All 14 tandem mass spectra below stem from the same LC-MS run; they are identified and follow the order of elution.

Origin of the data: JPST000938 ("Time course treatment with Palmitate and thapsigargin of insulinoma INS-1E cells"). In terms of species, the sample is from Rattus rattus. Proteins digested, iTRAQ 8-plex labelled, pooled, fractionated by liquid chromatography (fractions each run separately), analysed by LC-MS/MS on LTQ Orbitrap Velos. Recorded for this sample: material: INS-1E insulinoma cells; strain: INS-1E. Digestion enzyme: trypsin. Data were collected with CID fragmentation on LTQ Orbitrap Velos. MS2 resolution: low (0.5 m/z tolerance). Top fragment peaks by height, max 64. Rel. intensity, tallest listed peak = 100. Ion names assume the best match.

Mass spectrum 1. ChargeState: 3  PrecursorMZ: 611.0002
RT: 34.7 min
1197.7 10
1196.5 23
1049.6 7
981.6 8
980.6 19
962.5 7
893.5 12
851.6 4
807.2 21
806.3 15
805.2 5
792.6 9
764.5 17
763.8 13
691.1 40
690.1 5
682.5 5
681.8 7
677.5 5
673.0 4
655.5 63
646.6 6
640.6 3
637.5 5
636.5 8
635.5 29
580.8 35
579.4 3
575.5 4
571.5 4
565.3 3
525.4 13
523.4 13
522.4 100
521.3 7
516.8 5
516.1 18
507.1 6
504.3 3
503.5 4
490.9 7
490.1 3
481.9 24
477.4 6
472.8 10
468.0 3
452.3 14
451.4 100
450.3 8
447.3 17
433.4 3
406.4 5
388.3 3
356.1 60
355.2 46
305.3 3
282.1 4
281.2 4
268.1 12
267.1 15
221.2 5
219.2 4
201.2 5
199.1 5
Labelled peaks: y1 +K(+304.21) 451.4, y2 +A 522.4, y3 +L 635.5, y4 +E 764.5, y5 +S 851.6, b1 +(+304.21)-T 406.4, b2 +A 477.4, b4 +EA 677.5, b5 +D 792.6, b6 +T 893.5, b6 2+ 447.3, b7 +S 980.6, b7 2+ 490.9, b9 +SE 1196.5, b10 2+ +L 655.5, b11 2+ +A 691.1, y1-H2O 433.4, b7-H2O 962.5, b7-H2O 2+ 481.9, b8-H2O 1049.6, b8-H2O 2+ 525.4, y1 13C 452.3, y2 13C 523.4, y3 13C 636.5, b7 13C 981.6, b9 13C 1197.7
Ranking:
#1 (+304.21)-TAEADTSSELAK(+304.21) - 99%
Modified residues: an iTRAQ 8-plex tag on the N-terminus and an iTRAQ 8-plex tag on K12
Chemical formula: C63[13C]14H131N19[15N]2O29
Monoisotopic mass: 1829.9832 Da
Precursor mass error: -2.4 ppm
Share of listed intensity explained: 60%
Stretches of unproven order: E3-A4

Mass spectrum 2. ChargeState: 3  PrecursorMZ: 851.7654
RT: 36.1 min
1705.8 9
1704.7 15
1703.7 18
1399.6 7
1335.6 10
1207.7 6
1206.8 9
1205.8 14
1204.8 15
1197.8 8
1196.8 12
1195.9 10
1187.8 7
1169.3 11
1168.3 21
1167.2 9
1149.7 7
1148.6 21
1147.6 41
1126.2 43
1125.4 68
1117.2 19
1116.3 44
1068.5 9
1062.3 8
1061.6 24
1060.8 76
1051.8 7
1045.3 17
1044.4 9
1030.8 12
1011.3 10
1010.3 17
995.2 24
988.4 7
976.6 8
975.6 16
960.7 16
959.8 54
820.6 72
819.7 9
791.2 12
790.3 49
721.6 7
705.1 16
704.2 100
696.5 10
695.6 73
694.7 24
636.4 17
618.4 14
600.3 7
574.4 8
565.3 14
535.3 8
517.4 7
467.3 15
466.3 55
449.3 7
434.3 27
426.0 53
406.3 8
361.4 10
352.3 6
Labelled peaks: y4 466.3, y5 +V 565.3, y6 +R 721.6, y6 2+ 361.4, y7 2+ +E 426.0, y12 2+ 704.2, y14 2+ +GD 790.3, y17 2+ +PLE 959.8, y18 2+ +T 1010.3, y19 2+ +T 1060.8, b1 +(+304.21)-E 434.3, b2 +T 535.3, b3 +T 636.4, b6 +PLE 975.6, b8 +GD 1147.6, b8 2+ 574.4, b13 1703.7, b15 2+ +ER 995.2, b16 2+ +V 1044.4, y3-NH3 352.3, y4-NH3 449.3, y19-H2O 2+ 1051.8, b2-H2O 517.4, b3-H2O 618.4, a1 406.3, y4 13C 467.3, b6 13C 976.6, b8 13C 1148.6, b13 13C 1704.7
Ranking:
#1 (+304.21)-ETTPLEGDQQQGDERVPPPR - 90%
Modified residues: an iTRAQ 8-plex tag on the N-terminus
Chemical formula: C100[13C]7H173N32[15N]O39
Monoisotopic mass: 2552.2774 Da
Precursor mass error: -1.2 ppm
Share of listed intensity explained: 52%
Stretches of unproven order: P4-E6, G7-D8, Q9-D13, P17-R20

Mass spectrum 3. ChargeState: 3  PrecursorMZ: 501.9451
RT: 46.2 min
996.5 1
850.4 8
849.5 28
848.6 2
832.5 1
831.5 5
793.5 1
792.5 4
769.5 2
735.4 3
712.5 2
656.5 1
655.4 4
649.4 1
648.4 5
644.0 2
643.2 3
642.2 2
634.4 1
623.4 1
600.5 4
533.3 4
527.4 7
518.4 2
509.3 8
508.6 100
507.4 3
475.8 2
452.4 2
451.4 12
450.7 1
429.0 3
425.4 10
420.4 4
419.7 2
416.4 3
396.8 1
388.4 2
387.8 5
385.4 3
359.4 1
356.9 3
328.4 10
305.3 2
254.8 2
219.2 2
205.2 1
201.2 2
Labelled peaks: y1 +K(+304.21) 451.4, y2 +G 508.6, y2 2+ 254.8, y3 +F 655.4, y3 2+ 328.4, y4 +G 712.5, y4 2+ 356.9, y5 +G 769.5, y5 2+ 385.4, y6 2+ +S 429.0, b1 +(+304.21)-D 420.4, b2 +L 533.3, b3 +D 648.4, b4 +S 735.4, b5 +G 792.5, b6 +G 849.5, b6 2+ 425.4, b7 +F 996.5, b8 2+ +G 527.4, b5-H2O 2+ 387.8, b6-H2O 831.5, b6-H2O 2+ 416.4, y1 13C 452.4, b3 13C 649.4, y3 13C 656.5, b5 13C 793.5, b6-H2O 13C 832.5, b6 13C 850.4
Ranking:
#1 (+304.21)-DLDSGGFGK(+304.21) - 99%
Modified residues: an iTRAQ 8-plex tag on the N-terminus and an iTRAQ 8-plex tag on K9
Chemical formula: C52[13C]14H106N16[15N]2O21
Monoisotopic mass: 1502.8190 Da
Precursor mass error: -3.7 ppm
Share of listed intensity explained: 84%
From protein: Receptor-interacting serine/threonine-protein kinase 1 (Ripk1, A6J7H3)
Stretches of unproven order: none

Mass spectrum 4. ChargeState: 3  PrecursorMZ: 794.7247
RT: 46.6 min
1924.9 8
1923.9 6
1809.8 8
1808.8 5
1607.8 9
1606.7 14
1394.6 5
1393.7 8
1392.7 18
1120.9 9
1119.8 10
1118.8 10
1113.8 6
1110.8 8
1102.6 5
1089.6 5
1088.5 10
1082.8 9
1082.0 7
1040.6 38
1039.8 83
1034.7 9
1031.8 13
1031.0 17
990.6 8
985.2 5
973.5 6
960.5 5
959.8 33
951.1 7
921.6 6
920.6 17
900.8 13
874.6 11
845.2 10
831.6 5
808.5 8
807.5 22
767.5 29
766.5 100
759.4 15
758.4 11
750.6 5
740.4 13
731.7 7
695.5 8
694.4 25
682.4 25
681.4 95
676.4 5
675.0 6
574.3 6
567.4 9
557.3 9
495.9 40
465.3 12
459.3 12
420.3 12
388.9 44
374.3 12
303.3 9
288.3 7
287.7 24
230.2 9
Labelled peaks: y2 +QR 303.3, y3 +R 459.3, y3 2+ 230.2, y4 +D 574.3, y4 2+ 287.7, y6 2+ +SD 388.9, y8 +VD 990.6, y8 2+ 495.9, y12 2+ 675.0, y13 2+ +N 731.7, y15 2+ +II 845.2, y17 2+ +TQ 959.8, b1 +(+304.21)-C(+57.02) 465.3, b3 +TQ 694.4, b4 +I 807.5, b5 +I 920.6, b6 +N 1034.7, b10 1392.7, b12 +VD 1606.7, b14 +SD 1808.8, b15 +D 1923.9, y4-NH3 557.3, y6-H2O 758.4, y6-NH3 759.4, y8-NH3 973.5, y9-NH3 1088.5, b3-H2O 676.4, b3 13C 695.5, b4 13C 808.5, b5 13C 921.6, y9-NH3 13C 1089.6, b10 13C 1393.7, b12 13C 1607.8, b15 13C 1924.9
Ranking:
#1 (+304.21)-C(+57.02)TQIINGSVDVDSDDRQR - 99%
Modified residues: an iTRAQ 8-plex tag on the N-terminus and carbamidomethylation on C1
Chemical formula: C88[13C]7H160N31[15N]O37S
Monoisotopic mass: 2381.1548 Da
Precursor mass error: -1.1 ppm
Share of listed intensity explained: 43%
Stretches of unproven order: T2-Q3, G7-D10, V11-D12, S13-D14, Q17-R18

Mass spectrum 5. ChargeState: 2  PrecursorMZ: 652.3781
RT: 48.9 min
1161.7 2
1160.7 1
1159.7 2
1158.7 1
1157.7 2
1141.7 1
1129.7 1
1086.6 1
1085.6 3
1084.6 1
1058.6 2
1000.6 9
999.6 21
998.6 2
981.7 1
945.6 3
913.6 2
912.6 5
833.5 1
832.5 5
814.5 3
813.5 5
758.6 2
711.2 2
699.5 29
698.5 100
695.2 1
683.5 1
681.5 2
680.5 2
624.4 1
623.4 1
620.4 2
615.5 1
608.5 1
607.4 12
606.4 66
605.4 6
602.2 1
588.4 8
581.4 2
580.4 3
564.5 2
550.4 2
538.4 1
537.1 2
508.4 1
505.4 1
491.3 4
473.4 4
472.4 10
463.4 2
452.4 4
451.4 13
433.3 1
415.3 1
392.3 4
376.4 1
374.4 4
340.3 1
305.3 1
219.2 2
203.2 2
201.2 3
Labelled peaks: y4 472.4, y6 +PE 698.5, y7 +D 813.5, y8 +V 912.6, b1 +(+304.21)-S 392.3, b2 +V 491.3, b3 +D 606.4, b5 +PE 832.5, b6 +I 945.6, y6-NH3 681.5, b3-H2O 588.4, b3 13C 607.4, y6 13C 699.5, b5 13C 833.5, y8 13C 913.6
Ranking:
#1 (+304.21)-SVDPEIIAR - 99%
Modified residues: an iTRAQ 8-plex tag on the N-terminus
Chemical formula: C50[13C]7H98N15[15N]O18
Monoisotopic mass: 1302.7450 Da
Precursor mass error: -2.6 ppm
Share of listed intensity explained: 66%
From protein: ATP-dependent zinc metalloprotease YME1L1 (Yme1l1, Q925S8)
Stretches of unproven order: P4-E5, I7-R9

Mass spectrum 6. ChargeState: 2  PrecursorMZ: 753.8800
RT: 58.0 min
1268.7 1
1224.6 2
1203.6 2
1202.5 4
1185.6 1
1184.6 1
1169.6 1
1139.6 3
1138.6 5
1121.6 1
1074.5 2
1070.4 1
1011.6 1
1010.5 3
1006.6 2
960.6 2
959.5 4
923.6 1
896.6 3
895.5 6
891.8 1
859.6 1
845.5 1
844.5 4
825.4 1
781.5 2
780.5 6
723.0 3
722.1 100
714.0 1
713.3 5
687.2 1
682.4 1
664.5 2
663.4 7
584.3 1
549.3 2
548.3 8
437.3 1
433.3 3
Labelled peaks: y3 +YVR 437.3, y6 +M(+15.99)LF 844.5, y7 +D 959.5, y8 +D 1074.5, b1 +(+304.21)-Q 433.3, b2 +D 548.3, b3 +D 663.4, a5 895.5, b2 13C 549.3, b3 13C 664.5, y6 13C 845.5, y7 13C 960.6
Ranking:
#1 (+304.21)-QDDM(+15.99)LFYVR - 90%
Modified residues: an iTRAQ 8-plex tag on the N-terminus and oxidation on M4
Chemical formula: C60[13C]7H103N16[15N]O20S
Monoisotopic mass: 1505.7491 Da
Precursor mass error: -2.4 ppm
Share of listed intensity explained: 21%
Stretches of unproven order: M4-F6, Y7-R9

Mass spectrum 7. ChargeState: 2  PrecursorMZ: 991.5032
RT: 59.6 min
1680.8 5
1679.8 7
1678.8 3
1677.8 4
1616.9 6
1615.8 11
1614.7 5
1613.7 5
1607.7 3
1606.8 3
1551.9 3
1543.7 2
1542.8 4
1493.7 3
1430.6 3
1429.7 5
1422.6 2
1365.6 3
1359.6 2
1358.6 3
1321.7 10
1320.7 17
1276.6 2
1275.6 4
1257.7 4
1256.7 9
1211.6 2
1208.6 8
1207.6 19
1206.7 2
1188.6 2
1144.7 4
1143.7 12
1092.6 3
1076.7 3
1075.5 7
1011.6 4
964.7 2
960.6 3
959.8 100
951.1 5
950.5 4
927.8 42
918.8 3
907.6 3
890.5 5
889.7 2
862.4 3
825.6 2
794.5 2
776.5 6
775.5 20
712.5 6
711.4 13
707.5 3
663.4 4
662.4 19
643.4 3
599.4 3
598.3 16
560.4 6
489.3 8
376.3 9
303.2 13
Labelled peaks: y2 +QR 303.2, y5 +PM(+15.99)D 662.4, y6 +I 775.5, y10 1188.6, y11 +S 1275.6, y12 +M(+15.99) 1422.6, y13 +A 1493.7, y14 +I 1606.8, b1 +(+304.21)-A 376.3, b2 +I 489.3, b3 +A 560.4, b4 +M(+15.99) 707.5, b5 +S 794.5, b6 +L 907.6, b7 +G 964.7, b8 +Q 1092.6, b9 +D 1207.6, b10 +I 1320.7, b13 +PM(+15.99)D 1679.8, b6-H2O 889.7, y5 13C 663.4, b9 13C 1208.6, y11 13C 1276.6, b10 13C 1321.7, y14 13C 1607.7, b13 13C 1680.8
Ranking:
#1 (+304.21)-AIAM(+15.99)SLGQDIPM(+15.99)DQR - 99%
Modified residues: an iTRAQ 8-plex tag on the N-terminus, oxidation on M4 and oxidation on M12
Chemical formula: C75[13C]7H140N23[15N]O28S2
Monoisotopic mass: 1980.9916 Da
Precursor mass error: +0.1 ppm
Share of listed intensity explained: 36%
Stretches of unproven order: P11-D13, Q14-R15

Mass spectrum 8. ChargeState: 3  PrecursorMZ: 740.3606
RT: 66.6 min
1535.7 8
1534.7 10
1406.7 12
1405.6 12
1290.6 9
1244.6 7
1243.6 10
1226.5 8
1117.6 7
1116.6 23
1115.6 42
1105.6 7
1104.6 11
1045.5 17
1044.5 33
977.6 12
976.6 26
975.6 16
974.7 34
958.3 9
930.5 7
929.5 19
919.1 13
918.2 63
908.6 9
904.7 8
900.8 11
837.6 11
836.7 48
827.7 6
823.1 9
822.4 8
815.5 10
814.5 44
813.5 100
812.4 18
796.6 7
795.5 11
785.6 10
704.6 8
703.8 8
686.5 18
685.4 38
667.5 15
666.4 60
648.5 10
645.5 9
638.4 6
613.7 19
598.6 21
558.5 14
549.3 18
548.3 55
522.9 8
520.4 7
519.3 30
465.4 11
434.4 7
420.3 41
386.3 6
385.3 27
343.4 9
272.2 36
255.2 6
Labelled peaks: y2 +PR 272.2, y3 +I 385.3, y4 +Y 548.3, y5 +H 685.4, y5 2+ 343.4, y6 +E 814.5, y7 +D 929.5, y7 2+ 465.4, y8 +D 1044.5, y8 2+ 522.9, y9 +A 1115.6, y9 2+ 558.5, y10 +Q 1243.6, y11 +Y 1406.7, y14 2+ +VFF 900.8, b1 +(+304.21)-D 420.3, b2 +V 519.3, b3 +F 666.4, b4 +F 813.5, b5 +Y 976.6, b6 +Q 1104.6, b8 +AD 1290.6, b9 +D 1405.6, b10 +E 1534.7, b11 2+ +H 836.7, b12 2+ +Y 918.2, b13 2+ +I 974.7, y2-NH3 255.2, y10-NH3 1226.5, b3-H2O 648.5, b4-H2O 795.5, b11-H2O 2+ 827.7, a3 638.4, y3 13C 386.3, b2 13C 520.4, y4 13C 549.3, y5 13C 686.5, y6 13C 815.5, y7 13C 930.5, b5 13C 977.6, y8 13C 1045.5, b6 13C 1105.6, y9 13C 1116.6, y10 13C 1244.6, b10 13C 1535.7
Ranking:
#1 (+304.21)-DVFFYQADDEHYIPR - 99%
Modified residues: an iTRAQ 8-plex tag on the N-terminus
Chemical formula: C96[13C]7H143N24[15N]O30
Monoisotopic mass: 2218.0638 Da
Precursor mass error: -1.7 ppm
Share of listed intensity explained: 82%
Stretches of unproven order: P14-R15

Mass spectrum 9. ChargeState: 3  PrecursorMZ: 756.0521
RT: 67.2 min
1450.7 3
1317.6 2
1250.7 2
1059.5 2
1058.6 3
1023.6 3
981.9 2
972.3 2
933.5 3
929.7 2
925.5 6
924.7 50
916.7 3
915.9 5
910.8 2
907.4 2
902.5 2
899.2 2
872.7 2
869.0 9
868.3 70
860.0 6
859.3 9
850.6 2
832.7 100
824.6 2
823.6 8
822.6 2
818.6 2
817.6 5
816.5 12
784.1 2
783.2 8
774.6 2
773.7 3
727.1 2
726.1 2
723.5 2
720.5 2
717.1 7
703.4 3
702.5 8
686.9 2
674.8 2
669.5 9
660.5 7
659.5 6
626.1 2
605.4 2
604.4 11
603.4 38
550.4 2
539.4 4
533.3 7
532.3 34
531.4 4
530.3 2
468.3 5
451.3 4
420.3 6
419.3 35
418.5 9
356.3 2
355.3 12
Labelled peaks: y3 +PM(+15.99)R 419.3, y4 +L 532.3, y5 +A 603.4, y6 +V 702.5, y7 +N 816.5, b1 +(+304.21)-L 418.5, b2 +L 531.4, b3 +Q 659.5, b4 +N 773.7, b5 +C(+57.02) 933.5, b8 +SDD 1250.7, b9 2+ +S 669.5, b10 +L 1450.7, b11 2+ +N 783.2, b12 2+ +V 832.7, b14 2+ +AL 924.7, b9-H2O 2+ 660.5, b10-H2O 2+ 717.1, b12-H2O 2+ 823.6, b13-H2O 2+ or y15-H2O 2+ 859.3, b13 2+ or y15 2+ 868.3, y3 13C 420.3, y4 13C 533.3, y5 13C 604.4, y6 13C 703.4, y7 13C 817.6
Ranking:
#1 (+304.21)-LLQNC(+57.02)SDDSLNVALPM(+15.99)R - 99%
Modified residues: an iTRAQ 8-plex tag on the N-terminus, carbamidomethylation on C5 and oxidation on M16
Chemical formula: C87[13C]7H160N27[15N]O32S2
Monoisotopic mass: 2265.1400 Da
Precursor mass error: -2.4 ppm
Share of listed intensity explained: 81%
From protein: Ubiquitin-protein ligase E3C (Ube3c, D3ZHB7)
Stretches of unproven order: S6-D8, P15-R17

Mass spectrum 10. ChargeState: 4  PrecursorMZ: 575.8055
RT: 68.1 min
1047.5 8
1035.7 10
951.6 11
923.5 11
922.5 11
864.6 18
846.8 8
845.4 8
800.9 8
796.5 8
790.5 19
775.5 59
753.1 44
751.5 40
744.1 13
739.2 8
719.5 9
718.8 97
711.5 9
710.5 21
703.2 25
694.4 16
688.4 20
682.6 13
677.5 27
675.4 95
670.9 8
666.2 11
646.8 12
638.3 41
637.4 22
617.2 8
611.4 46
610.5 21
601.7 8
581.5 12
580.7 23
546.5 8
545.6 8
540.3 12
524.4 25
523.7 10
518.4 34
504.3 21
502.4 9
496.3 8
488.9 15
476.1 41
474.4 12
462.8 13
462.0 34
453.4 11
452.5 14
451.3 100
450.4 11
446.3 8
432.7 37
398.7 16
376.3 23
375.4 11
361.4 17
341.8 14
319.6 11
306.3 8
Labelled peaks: y1 +K(+304.21) 451.3, y2 +C(+57.02) 611.4, y2 2+ 306.3, y3 2+ +A 341.8, y4 +N 796.5, y4 2+ 398.7, y9 2+ 675.4, y10 2+ +S 718.8, y11 2+ +L 775.5, b3 +(+304.21)-GM(+15.99)E 638.3, b4 +L 751.5, b5 +L 864.6, b6 +S 951.6, b9 2+ +PED 646.8, b11 2+ +LV 753.1, b13 2+ +NA 845.4, b10-H2O 2+ 694.4, b11-H2O 2+ 744.1, b12-H2O 2+ 800.9, y1 13C 452.5
Ranking:
#1 (+304.21)-GM(+15.99)ELLSPEDLVNAC(+57.02)K(+304.21) - 99%
Modified residues: an iTRAQ 8-plex tag on the N-terminus, oxidation on M2, carbamidomethylation on C14 and an iTRAQ 8-plex tag on K15
Chemical formula: C84[13C]14H166N24[15N]2O32S2
Monoisotopic mass: 2299.2013 Da
Precursor mass error: -3.7 ppm
Share of listed intensity explained: 49%
From protein: Vacuolar protein-sorting-associated protein 36 (Vps36, P0C0A2)
Stretches of unproven order: G1-E3, P7-D9, L10-V11

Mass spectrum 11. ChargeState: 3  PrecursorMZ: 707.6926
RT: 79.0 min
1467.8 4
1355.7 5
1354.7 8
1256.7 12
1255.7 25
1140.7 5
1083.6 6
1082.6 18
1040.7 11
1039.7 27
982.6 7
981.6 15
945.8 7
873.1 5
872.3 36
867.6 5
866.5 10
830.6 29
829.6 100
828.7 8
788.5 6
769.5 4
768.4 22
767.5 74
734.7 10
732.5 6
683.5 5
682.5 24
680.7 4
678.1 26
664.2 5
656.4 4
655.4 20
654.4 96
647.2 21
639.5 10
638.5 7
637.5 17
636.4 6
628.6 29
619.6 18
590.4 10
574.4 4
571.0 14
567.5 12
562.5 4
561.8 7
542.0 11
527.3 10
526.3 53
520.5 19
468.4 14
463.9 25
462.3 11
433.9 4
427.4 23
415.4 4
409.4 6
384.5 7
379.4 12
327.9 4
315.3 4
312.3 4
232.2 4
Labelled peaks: y2 +GR 232.2, y3 +M(+15.99) 379.4, y4 +M(+15.99) 526.3, y5 +Q 654.4, y5 2+ 327.9, y6 +L 767.5, y6 2+ 384.5, y7 +V 866.5, y7 2+ 433.9, y8 +D 981.6, y9 +T 1082.6, y9 2+ 542.0, y11 2+ +PI 647.2, b1 +(+304.21)-Y 468.4, b2 +V 567.5, b3 +D 682.5, b4 +F 829.6, b5 2+ +P 463.9, b6 +I 1039.7, b6 2+ 520.5, b7 +T 1140.7, b7 2+ 571.0, b8 +D 1255.7, b8 2+ 628.6, b9 +V 1354.7, b9 2+ 678.1, b10 +L 1467.8, b10 2+ 734.7, b12 2+ +QM(+15.99) 872.3, b13 2+ +M(+15.99) 945.8, y5-H2O 636.4, b8-H2O 2+ 619.6, y4 13C 527.3, y5 13C 655.4, b3 13C 683.5, y6 13C 768.4, b4 13C 830.6, y7 13C 867.6, y8 13C 982.6, b6 13C 1040.7, y9 13C 1083.6, b8 13C 1256.7, b9 13C 1355.7
Ranking:
#1 (+304.21)-YVDFPITDVLQM(+15.99)M(+15.99)GR - 99%
Modified residues: an iTRAQ 8-plex tag on the N-terminus, oxidation on M12 and oxidation on M13
Chemical formula: C87[13C]7H149N22[15N]O28S2
Monoisotopic mass: 2120.0589 Da
Precursor mass error: -1.4 ppm
Share of listed intensity explained: 85%
From protein: Activating signal cointegrator 1 complex subunit 3 (Ascc3, F1LPQ2)
Stretches of unproven order: G14-R15

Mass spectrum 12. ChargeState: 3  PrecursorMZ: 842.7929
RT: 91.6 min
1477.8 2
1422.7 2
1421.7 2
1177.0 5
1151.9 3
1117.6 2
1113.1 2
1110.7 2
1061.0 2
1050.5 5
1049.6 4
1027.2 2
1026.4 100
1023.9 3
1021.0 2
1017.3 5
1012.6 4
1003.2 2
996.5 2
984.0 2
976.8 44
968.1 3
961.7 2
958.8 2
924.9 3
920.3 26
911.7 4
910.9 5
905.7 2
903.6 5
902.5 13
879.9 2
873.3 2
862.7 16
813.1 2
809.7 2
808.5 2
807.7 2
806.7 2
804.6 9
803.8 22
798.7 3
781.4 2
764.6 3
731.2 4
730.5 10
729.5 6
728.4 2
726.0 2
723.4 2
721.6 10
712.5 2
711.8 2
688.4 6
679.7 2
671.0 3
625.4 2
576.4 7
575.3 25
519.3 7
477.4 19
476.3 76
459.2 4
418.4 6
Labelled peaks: y4 476.3, y5 +V 575.3, y6 +L 688.4, y8 +VD 902.5, y9 +F 1049.6, b1 +(+304.21)-L 418.4, b2 +T 519.3, b4 +PI 729.5, b7 +LC(+57.02)D 1117.6, b11 1477.8, b13 2+ +FV 862.7, b14 2+ +D 920.3, b15 2+ +L 976.8, b16 2+ +V 1026.4, y4-NH3 459.2, b11-H2O 2+ 730.5, b12-H2O 2+ 803.8, y4 13C 477.4, y5 13C 576.4, y8 13C 903.6
Ranking:
#1 (+304.21)-LTPILC(+57.02)DGTTTFVDLVPGFR - 99%
Modified residues: an iTRAQ 8-plex tag on the N-terminus and carbamidomethylation on C6
Chemical formula: C108[13C]7H184N27[15N]O33S
Monoisotopic mass: 2525.3507 Da
Precursor mass error: +2.5 ppm
Share of listed intensity explained: 76%
From protein: Centromere/kinetochore protein zw10 homolog (Zw10, Q4V8C2)
Stretches of unproven order: P3-I4, L5-D7, G8-T11, P17-R20

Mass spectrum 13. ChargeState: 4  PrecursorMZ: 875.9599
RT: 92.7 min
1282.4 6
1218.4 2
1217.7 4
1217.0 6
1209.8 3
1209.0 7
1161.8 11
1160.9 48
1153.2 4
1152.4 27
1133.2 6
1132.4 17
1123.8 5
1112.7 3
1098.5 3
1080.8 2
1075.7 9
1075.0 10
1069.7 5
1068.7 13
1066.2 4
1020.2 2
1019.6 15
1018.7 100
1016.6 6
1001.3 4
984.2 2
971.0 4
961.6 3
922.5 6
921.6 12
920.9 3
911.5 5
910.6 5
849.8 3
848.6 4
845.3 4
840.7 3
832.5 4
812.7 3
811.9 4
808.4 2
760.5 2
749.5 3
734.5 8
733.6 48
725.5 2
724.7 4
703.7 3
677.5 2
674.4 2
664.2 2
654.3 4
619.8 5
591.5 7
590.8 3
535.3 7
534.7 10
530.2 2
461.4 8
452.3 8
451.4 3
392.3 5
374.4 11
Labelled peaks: y5 1016.6, y14 2+ 1018.7, y15 2+ +L 1075.0, y16 2+ +N 1132.4, y17 2+ +G 1160.9, b1 +(+304.21)-S 392.3, b4 +PPY 749.5, b6 +TA 921.6, b7 +F 1068.7, b11 2+ 733.6, y3-H2O 451.4, y6-NH3 1112.7, a2 461.4, b6 13C 922.5, b7 13C 1069.7
Ranking:
#1 (+304.21)-SPPYTAFLGNLPYDVTEDSIK(+304.21)DFFR - 90%
Modified residues: an iTRAQ 8-plex tag on the N-terminus and an iTRAQ 8-plex tag on K21
Chemical formula: C149[13C]14H242N36[15N]2O47
Monoisotopic mass: 3499.8125 Da
Precursor mass error: -0.6 ppm
Share of listed intensity explained: 53%
From protein: Eukaryotic translation initiation factor 4B (Eif4b, Q5RKG9)
Stretches of unproven order: P2-Y4, T5-A6, P12-I20, K21-R25

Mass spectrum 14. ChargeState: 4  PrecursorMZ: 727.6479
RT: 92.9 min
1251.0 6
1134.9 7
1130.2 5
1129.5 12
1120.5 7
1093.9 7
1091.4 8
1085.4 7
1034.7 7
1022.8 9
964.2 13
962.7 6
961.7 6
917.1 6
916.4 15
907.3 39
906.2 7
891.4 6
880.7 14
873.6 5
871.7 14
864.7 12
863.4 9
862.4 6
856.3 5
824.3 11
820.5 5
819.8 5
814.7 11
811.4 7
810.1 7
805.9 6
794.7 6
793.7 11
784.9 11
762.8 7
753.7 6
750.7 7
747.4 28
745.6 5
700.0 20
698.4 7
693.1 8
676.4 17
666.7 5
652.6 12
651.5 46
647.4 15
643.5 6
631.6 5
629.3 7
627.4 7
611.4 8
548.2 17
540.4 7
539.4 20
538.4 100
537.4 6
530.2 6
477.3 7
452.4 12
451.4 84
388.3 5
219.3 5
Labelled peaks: y1 +K(+304.21) 451.4, y2 +S 538.4, y3 +I 651.5, y5 +AA 793.7, y6 +A 864.7, y11 2+ 631.6, b4 477.3, b5 +A 548.2, b6 +V 647.4, b10 2+ 693.1, b11 2+ +D 750.7, b12 2+ +F 824.3, b13 2+ +L 880.7, b14 2+ +A 916.4, b17 2+ +GGV 1022.8, b20 2+ +AAA 1129.5, b5-H2O 530.2, b6-H2O 629.3, b8-H2O 863.4, b13-H2O 2+ 871.7, b16-H2O 2+ 964.2, y22 3+ or b14-H2O 2+ 907.3, y1 13C 452.4, y2 13C 539.4, y3 13C 652.6, y5 13C 794.7
Ranking:
#1 (+42.01)-M(+15.99)TDAAVSFAK(+304.21)DFLAGGVAAAISK(+304.21) - 99%
Modified residues: acetylation on the N-terminus, oxidation on M1, an iTRAQ 8-plex tag on K10 and an iTRAQ 8-plex tag on K23
Chemical formula: C116[13C]14H211N31[15N]2O39S
Monoisotopic mass: 2906.5673 Da
Precursor mass error: -1.7 ppm
Share of listed intensity explained: 64%
Stretches of unproven order: M1-A4, S7-K10, G15-V17